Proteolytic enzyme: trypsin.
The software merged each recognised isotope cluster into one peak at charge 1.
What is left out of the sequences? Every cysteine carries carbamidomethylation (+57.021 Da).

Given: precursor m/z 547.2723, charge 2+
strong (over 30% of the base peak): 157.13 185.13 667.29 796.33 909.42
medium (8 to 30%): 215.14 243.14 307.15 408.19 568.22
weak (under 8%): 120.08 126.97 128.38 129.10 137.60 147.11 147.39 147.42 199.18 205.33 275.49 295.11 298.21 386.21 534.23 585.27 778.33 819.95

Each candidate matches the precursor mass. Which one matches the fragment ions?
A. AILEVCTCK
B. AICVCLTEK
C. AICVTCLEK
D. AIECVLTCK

A fits best.

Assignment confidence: secure, 99%
Annotation:
mz,ion
129.10,y1-H2O
147.11,y1
157.13,a2
185.13,b2
215.14,LE-CO internal
243.14,LE internal
298.21,b3
307.15,y2
408.19,y3
568.22,y4
667.29,y5
778.33,y6-H2O
796.33,y6
909.42,y7